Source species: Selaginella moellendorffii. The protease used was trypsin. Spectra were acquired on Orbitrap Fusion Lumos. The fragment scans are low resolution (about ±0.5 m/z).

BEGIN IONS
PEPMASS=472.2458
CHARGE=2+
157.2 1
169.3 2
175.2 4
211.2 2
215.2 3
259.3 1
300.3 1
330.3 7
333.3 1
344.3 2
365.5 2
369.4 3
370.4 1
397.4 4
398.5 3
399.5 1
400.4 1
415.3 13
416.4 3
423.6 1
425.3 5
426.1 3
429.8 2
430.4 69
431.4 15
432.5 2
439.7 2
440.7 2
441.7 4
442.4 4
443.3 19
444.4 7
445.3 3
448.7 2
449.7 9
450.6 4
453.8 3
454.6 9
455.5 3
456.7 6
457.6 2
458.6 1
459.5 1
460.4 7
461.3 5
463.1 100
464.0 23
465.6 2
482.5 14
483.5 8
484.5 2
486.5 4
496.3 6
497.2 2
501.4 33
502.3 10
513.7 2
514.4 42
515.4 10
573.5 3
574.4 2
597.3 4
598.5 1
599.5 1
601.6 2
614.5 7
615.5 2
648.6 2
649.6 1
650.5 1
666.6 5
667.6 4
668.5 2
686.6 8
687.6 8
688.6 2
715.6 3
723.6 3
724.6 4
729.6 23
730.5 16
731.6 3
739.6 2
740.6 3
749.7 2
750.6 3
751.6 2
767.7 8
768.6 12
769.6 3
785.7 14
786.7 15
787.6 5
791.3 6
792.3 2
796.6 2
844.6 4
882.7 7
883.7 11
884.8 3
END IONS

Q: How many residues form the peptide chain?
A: Its length is 9 residues.

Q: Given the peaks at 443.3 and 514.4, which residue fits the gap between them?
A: The gap comes to 71.1. The residue that fits is alanine (A), residue mass 71.0.

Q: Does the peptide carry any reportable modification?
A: No.

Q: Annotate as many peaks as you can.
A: 175.2 (y1), 430.4 (y4), 501.4 (y5), 614.5 (y6), 729.6 (y7), 215.2 (b2), 330.3 (b3), 443.3 (b4), 514.4 (b5), 425.3 (b4-H2O), 496.3 (b5-H2O), 415.3 (a4), 463.1 (prec-H2O(2+)), 431.4 (y4+i), 444.4 (b4+i), 497.2 (b5-H2O+i), 502.3 (y5+i), 515.4 (b5+i), 615.5 (y6+i)

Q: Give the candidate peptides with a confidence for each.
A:
* VDDLAPGTR 99%

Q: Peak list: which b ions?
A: b2, b3, b4 and b5.

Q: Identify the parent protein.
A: Uncharacterized protein (SELMODRAFT_267998, D8RZR8), residues 85 to 93; it is shared, with other genes numbering 1.

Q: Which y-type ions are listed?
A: y1, y4, y5, y6 and y7.

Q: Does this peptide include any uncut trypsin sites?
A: The peptide contains none.